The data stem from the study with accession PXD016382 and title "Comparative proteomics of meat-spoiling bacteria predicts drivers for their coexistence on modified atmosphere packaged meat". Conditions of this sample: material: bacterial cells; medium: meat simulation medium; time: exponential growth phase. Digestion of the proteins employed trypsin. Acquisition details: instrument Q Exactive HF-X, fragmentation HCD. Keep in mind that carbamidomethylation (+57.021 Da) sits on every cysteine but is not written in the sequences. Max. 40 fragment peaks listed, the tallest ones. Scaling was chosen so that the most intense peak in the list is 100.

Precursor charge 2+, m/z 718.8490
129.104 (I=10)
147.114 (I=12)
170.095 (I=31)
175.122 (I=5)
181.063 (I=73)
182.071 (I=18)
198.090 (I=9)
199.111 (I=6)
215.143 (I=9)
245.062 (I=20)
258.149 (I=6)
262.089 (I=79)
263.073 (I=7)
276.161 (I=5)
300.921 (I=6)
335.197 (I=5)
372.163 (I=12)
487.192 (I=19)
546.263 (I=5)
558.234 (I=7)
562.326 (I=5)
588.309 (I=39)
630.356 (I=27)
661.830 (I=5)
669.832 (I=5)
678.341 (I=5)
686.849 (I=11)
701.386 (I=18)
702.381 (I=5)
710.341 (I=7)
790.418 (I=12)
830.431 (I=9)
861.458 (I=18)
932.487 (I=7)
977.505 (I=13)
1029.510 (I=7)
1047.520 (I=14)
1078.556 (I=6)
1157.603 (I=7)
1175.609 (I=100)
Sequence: NM(+15.99)PTFEAPKEEK
Posterior probability: 99%
PTMs: oxidation on M2
Elemental formula: C62H97N15O22S
Theoretical neutral mass: 1435.6653 Da
Precursor mass error: +12.6 ppm
Cleavages seen: 9 of 11
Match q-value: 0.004
Protein match: Tyrosine--tRNA ligase (tyrS, A0AAW9JQI6)
Residues: 341-352
Neutral mass: 1435.683 Da
Residues whose order the peaks leave open: P8-E10
Fragment annotation:
129.104 (I=10) [y1-H2O]
147.114 (I=12) [y1]
170.095 (I=31) [none]
175.122 (I=5) [none]
181.063 (I=73) [none]
182.071 (I=18) [none]
198.090 (I=9) [b2-CH4SO]
199.111 (I=6) [internal PT]
215.143 (I=9) [none]
245.062 (I=20) [b2-NH3]
258.149 (I=6) [y2-H2O]
262.089 (I=79) [b2]
263.073 (I=7) [none]
276.161 (I=5) [y2]
300.921 (I=6) [none]
335.197 (I=5) [none]
372.163 (I=12) [none]
487.192 (I=19) [none]
546.263 (I=5) [internal PTFEA]
558.234 (I=7) [none]
562.326 (I=5) [none]
588.309 (I=39) [y10^2+]
630.356 (I=27) [y5]
661.830 (I=5) [y11^2+]
669.832 (I=5) [none]
678.341 (I=5) [none]
686.849 (I=11) [precursor-CH4SO^2+]
701.386 (I=18) [y6]
702.381 (I=5) [none]
710.341 (I=7) [precursor-NH3^2+]
790.418 (I=12) [none]
830.431 (I=9) [y7]
861.458 (I=18) [none]
932.487 (I=7) [none]
977.505 (I=13) [y8]
1029.510 (I=7) [none]
1047.520 (I=14) [none]
1078.556 (I=6) [y9]
1157.603 (I=7) [y10-H2O]
1175.609 (I=100) [y10]